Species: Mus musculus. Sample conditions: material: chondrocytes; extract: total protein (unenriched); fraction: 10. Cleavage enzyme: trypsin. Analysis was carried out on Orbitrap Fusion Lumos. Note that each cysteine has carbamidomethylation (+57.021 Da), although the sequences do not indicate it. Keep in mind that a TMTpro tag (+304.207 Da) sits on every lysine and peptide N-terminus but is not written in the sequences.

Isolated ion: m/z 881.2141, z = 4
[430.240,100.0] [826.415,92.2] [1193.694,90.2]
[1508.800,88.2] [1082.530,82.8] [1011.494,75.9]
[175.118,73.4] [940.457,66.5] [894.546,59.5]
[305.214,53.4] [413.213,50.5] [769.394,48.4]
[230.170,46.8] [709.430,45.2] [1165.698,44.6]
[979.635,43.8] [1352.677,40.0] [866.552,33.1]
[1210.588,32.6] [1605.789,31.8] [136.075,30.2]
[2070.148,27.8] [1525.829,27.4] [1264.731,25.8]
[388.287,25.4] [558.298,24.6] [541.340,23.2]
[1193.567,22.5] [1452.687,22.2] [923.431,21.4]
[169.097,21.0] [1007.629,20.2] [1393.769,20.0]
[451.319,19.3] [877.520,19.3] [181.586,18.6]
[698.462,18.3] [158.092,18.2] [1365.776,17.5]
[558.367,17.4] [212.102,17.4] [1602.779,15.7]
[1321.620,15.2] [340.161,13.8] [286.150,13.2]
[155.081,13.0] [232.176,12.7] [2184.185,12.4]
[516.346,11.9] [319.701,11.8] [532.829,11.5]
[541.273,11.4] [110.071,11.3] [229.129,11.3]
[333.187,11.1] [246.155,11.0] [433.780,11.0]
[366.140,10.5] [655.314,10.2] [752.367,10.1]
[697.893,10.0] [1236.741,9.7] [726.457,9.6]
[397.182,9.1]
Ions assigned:
  155.081 internal GP
  158.092 y(1)-17
  169.097 internal PA
  175.118 y(1)
  212.102 internal PN
  229.129 y(2)-17
  246.155 y(2)
  305.214 intact tag
  319.701 b(3)-17^2+
  333.187 y(3)
  340.161 internal PNQ
  397.182 internal GPNQ
  413.213 y(4)-17
  430.240 y(4)
  532.829 b(8)^2+
  541.273 y(5)-17
  541.340 b(2)-17
  558.298 y(5)
  558.367 b(2)
  655.314 y(6)-17
  698.462 a(4)
  709.430 b(4)-17
  726.457 b(4)
  752.367 y(7)-17
  769.394 y(7)
  826.415 y(8)
  866.552 a(6)
  877.520 b(6)-17
  894.546 b(6)
  923.431 y(9)-17
  940.457 y(9)
  979.635 a(7)
  1007.629 b(7)
  1011.494 y(10)
  1082.530 y(11)
  1165.698 a(9)
  1193.567 y(12)-17
  1193.694 b(9)
  1210.588 y(12)
  1236.741 a(10)
  1264.731 b(10)
  1321.620 y(13)-17
  1365.776 a(11)
  1393.769 b(11)
  1452.687 y(14)
  1508.800 b(12)
  2070.148 b(14)
  2184.185 b(15)
Assignment: PRPAPAIGEAEDKENQQAANGPNQPSAR
Est. probability: 70%
Close rivals: RPPAPAIGEAEDKENQQAANGPNQPSAR 25%